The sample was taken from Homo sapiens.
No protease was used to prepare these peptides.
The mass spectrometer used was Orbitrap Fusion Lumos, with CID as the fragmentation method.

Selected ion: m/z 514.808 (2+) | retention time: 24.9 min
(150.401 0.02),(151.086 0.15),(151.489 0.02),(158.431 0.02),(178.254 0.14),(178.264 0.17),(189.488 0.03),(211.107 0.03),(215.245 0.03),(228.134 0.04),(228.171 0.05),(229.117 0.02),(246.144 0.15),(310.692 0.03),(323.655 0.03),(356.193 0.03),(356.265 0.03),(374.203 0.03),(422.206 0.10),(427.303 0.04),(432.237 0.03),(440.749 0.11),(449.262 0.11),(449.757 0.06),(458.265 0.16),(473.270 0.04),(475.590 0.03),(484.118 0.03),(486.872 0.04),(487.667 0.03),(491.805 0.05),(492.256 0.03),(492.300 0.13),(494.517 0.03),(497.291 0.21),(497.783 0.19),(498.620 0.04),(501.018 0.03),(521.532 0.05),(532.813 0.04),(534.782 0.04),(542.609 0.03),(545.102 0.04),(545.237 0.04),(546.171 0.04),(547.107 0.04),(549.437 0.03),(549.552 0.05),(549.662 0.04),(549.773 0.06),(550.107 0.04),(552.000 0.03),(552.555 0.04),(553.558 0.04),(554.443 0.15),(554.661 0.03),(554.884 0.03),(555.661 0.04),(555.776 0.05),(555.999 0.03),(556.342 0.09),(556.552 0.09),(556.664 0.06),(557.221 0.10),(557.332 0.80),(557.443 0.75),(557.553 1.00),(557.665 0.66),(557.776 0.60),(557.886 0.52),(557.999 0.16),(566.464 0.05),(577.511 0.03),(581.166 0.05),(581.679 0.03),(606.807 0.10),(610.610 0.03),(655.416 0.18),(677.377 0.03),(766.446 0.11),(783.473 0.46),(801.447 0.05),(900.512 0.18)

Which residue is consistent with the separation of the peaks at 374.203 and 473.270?
The peaks are 99.067 apart, matching valine (V) with residue mass 99.068.

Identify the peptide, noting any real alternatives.
1. KVKAEVQNL 0.99

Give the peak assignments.
228.134 [y2-H2O]; 228.171 [b2]; 229.117 [y2-NH3]; 246.144 [y2]; 356.193 [y3-H2O]; 356.265 [b3]; 374.203 [y3]; 427.303 [b4]; 440.749 [b8-NH3 2+]; 449.262 [b8 2+]; 473.270 [y4]; 556.342 [b5]; 655.416 [b6]; 766.446 [b7-NH3]; 783.473 [b7]; 801.447 [y7]; 900.512 [y8]